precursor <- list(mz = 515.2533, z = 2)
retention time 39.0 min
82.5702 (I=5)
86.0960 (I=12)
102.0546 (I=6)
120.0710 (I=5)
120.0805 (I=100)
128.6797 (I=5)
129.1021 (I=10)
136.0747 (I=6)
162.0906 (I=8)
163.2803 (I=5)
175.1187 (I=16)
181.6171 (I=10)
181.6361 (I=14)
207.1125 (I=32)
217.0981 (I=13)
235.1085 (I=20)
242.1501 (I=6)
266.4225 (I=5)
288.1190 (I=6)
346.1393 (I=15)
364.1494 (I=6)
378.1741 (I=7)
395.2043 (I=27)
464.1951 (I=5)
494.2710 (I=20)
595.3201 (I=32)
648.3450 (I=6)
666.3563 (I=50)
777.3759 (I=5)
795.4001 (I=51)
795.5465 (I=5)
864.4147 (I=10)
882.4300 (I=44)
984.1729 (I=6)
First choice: FSEATVGYR (99%)
Molecular formula: C46H68N12O15
Calculated monoisotopic mass: 1028.4927 Da
Bonds covered: 7 of 8
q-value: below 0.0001
Stretches of unproven order: G7-Y8
Assignments:
120.0805	imm. F
795.4001	y7
666.3563	y6
882.4300	y8
595.3201	y5
207.1125	a2
395.2043	y3
235.1085	b2
494.2710	y4
175.1187	y1
346.1393	b3-H2O
217.0981	b2-H2O
864.4147	y8-H2O
378.1741	y3-NH3
288.1190	internal SEA
102.0546	imm. E
364.1494	b3
136.0747	imm. Y
648.3450	y6-H2O

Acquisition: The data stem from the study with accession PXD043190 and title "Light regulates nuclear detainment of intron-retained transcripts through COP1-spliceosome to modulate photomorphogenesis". Origin (species): Arabidopsis thaliana. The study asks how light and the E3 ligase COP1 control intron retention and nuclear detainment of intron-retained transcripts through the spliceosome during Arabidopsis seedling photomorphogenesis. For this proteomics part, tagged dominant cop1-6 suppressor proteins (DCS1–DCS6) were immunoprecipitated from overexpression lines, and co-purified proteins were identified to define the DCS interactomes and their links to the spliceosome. Recorded for this sample: genotype: DCS1 overexpression (YFP tag); treatment: immunoprecipitation bait DCS1 (YFP tag). Protease: trypsin. Instrument = Orbitrap Fusion; fragmentation = HCD.